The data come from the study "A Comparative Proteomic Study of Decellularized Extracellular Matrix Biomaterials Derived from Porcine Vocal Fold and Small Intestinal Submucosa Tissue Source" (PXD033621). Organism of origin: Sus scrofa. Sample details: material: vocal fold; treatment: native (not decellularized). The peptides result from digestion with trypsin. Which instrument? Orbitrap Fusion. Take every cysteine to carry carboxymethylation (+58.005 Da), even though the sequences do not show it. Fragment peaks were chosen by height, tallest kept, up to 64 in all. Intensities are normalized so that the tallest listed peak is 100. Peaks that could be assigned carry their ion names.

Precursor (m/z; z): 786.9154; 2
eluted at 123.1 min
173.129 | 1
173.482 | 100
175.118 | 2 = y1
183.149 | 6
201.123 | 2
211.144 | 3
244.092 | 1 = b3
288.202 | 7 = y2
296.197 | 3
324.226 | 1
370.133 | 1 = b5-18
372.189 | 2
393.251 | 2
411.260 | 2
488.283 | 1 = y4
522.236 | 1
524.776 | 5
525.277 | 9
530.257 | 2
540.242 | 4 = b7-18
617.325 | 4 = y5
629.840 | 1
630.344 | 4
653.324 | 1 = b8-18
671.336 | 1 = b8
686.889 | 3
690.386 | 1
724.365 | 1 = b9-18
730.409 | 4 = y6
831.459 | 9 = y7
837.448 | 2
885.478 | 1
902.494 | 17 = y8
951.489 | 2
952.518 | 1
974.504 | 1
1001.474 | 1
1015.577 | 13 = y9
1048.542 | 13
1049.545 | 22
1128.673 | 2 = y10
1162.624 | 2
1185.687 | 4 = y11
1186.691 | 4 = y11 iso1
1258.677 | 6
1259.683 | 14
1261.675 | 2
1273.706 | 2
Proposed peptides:
#1 GEGGSGLLATIEEAIR - 99%
Monoisotopic mass: 1571.8155 Da
Matched intensity: 26%
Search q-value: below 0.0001
Neutral mass: 1571.816 Da